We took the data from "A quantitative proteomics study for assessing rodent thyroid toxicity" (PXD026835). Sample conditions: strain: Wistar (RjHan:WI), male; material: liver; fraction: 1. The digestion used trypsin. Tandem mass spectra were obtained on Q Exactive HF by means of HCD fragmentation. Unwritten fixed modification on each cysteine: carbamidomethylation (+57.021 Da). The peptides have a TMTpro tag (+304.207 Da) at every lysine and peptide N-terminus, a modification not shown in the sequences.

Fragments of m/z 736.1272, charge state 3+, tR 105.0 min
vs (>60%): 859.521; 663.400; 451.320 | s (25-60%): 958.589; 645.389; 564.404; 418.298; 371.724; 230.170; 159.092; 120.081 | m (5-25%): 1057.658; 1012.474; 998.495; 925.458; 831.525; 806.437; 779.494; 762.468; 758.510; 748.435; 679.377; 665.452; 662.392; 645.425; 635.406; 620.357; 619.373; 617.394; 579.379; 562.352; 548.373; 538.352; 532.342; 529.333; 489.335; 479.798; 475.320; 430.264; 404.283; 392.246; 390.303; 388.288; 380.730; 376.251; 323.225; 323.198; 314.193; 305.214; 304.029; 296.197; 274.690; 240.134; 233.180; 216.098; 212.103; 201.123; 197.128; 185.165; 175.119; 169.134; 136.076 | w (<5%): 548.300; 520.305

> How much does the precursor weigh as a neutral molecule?
2205.360 Da, found by subtracting 1.00728 from the m/z and multiplying the difference by 3.

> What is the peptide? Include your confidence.
IGSTPVVVLSGLNTIK 0.99

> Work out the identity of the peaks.
- y1, 451.320
- b6, 859.521
- b4, 663.400
- b4-18, 645.389
- b7, 958.589
- y2, 564.404
- b1, 418.298
- whole tag, 305.214
- PV-28 internal, 169.134
- PV internal, 197.128
- b3, 562.352
- y3, 665.452
- b2, 475.320
- y4, 779.494
- NT internal, 216.098
- a6, 831.525
- PVV internal, 296.197
- b8, 1057.658
- a1, 390.303
- LS internal, 201.123
- a4, 635.406
- y4-17, 762.468

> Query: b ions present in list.
b1, b2, b3, b4, b6, b7 and b8.

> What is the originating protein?
Cytochrome P450 1A2 (Cyp1a2, P04799), residues 79 to 94 (other genes whose proteins hold it: 1).